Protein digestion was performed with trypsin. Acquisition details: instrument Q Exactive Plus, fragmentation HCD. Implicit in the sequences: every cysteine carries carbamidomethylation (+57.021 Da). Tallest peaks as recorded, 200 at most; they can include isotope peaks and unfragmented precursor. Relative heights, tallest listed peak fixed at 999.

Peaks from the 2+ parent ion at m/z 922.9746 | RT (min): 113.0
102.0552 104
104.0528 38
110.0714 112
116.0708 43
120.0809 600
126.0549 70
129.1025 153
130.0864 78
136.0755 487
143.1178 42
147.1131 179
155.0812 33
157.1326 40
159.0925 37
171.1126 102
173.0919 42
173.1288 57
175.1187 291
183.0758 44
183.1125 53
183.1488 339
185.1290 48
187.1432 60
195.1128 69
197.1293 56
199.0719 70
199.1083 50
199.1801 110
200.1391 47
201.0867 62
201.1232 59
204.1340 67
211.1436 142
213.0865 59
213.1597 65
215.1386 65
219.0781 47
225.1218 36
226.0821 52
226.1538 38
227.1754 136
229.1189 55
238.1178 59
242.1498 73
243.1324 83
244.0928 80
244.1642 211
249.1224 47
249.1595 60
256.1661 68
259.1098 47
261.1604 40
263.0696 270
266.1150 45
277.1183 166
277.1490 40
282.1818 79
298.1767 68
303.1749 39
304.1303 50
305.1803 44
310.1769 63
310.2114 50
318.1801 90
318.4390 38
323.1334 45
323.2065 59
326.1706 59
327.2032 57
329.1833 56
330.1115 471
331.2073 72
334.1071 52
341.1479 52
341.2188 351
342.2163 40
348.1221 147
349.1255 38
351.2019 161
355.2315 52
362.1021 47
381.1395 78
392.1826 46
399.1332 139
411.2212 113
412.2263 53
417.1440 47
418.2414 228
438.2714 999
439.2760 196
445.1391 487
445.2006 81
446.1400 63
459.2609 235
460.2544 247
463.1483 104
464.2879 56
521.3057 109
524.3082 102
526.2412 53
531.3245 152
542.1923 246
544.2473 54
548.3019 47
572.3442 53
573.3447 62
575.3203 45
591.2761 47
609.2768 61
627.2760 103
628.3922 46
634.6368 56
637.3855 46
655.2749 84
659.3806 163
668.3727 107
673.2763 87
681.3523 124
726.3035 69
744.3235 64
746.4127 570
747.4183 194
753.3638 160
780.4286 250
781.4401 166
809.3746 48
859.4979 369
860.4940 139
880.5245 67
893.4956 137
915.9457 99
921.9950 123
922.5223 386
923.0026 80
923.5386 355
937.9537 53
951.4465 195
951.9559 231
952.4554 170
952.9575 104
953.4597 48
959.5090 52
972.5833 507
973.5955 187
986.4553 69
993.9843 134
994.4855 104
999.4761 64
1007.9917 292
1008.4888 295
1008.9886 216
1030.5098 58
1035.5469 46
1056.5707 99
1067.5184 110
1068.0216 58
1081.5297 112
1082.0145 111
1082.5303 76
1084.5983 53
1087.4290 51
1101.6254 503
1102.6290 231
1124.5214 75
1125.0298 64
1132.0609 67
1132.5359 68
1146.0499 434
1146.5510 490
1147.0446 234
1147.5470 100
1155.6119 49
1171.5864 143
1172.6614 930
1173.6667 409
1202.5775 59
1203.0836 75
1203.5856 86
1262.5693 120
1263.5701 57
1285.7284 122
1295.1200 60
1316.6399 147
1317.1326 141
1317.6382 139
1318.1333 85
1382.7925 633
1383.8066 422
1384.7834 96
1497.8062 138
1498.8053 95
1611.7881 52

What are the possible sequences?
EAM[Oxidation]DPIAELLSQLSGVR (confidence 0.99)

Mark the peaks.
102.0552	a1
104.0528	immonium M
173.0919	a2
175.1187	y1
183.0758	b2-H2O
201.0867	b2
282.1818	int PIA
326.1706	int DPI
329.1833	int LSQ
330.1115	b3-H2O
331.2073	y3
334.1071	int AM[Oxidation]D
348.1221	b3
349.1255	b3 M+1
411.2212	int PIAE
412.2263	int PIAE M+1
418.2414	y4
445.1391	b4-H2O
446.1400	b4-H2O M+1
463.1483	b4
524.3082	int PIAEL
531.3245	y5
542.1923	b5-H2O
655.2749	b6-H2O
659.3806	y6
673.2763	b6
726.3035	b7-H2O
744.3235	b7
746.4127	y7
747.4183	y7 M+1
859.4979	y8
860.4940	y8 M+1
972.5833	y9
986.4553	b9
1081.5297	b10-H2O
1082.5303	b10-H2O M+1
1084.5983	y10-NH3
1101.6254	y10
1102.6290	y10 M+1
1172.6614	y11
1173.6667	y11 M+1
1382.7925	y13
1383.8066	y13 M+1
1497.8062	y14
1498.8053	y14 M+1

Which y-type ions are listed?
y1, y3, y4, y5, y6, y7, y8, y9, y10, y11, y13 and y14.

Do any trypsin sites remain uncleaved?
None present.

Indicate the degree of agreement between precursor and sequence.
Referenced to the computed m/z of 922.9748, the error is -0.2 ppm.